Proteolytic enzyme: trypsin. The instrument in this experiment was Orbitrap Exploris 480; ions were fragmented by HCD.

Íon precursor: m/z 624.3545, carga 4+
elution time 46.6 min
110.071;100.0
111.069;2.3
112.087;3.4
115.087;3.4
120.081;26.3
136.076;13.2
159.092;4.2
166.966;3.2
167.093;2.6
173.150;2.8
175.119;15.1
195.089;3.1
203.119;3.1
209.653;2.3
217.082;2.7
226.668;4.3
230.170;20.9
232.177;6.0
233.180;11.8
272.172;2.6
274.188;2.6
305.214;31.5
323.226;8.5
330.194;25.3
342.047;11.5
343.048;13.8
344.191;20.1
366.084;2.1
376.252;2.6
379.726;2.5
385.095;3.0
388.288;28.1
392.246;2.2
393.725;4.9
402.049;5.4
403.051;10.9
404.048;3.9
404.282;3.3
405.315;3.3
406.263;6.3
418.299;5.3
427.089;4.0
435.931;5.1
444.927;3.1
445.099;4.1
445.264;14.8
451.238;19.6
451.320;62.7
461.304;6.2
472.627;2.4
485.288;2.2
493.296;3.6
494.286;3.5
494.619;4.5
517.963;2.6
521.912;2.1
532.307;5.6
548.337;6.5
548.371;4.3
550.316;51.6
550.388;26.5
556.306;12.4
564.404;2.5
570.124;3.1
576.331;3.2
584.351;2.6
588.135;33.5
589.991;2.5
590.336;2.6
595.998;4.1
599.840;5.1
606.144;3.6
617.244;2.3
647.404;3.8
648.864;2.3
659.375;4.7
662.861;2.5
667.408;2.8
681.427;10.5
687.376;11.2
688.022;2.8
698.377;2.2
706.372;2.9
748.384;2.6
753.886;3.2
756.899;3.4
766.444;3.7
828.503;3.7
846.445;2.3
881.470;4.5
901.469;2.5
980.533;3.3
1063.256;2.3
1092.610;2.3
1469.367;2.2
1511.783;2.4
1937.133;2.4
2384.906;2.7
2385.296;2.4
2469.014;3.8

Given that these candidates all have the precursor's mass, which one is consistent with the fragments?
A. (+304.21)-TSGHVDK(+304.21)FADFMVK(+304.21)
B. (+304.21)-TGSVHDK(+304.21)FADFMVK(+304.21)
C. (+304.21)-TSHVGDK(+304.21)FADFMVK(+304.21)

A, (+304.21)-TSGHVDK(+304.21)FADFMVK(+304.21). The b and y ions that match come to 16 for A, 13 for B and 13 for C.

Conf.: 0.99
Labelled peaks: 110.07 = imm H; 120.08 = imm F; 167.09 = int(GH-CO); 195.09 = int(GH); 305.21 = cleaved tag; 344.19 = b4(2+); 393.73 = b5(2+); 406.26 = b1; 445.26 = b7(3+); 451.24 = b6(2+); 451.32 = y1; 493.30 = b2; 494.29 = b8(3+); 494.62 = b8(3+) isotope; 517.96 = b9(3+); 532.31 = b3-H2O; 548.34 = int(DK(+304.21)); 550.32 = b3; 550.39 = y2; 556.31 = b10(3+); 647.40 = int(VDK(+304.21)); 659.38 = a4; 681.43 = y3; 687.38 = b4; 766.44 = int(DK(+304.21)FA); 828.50 = y4; 901.47 = b6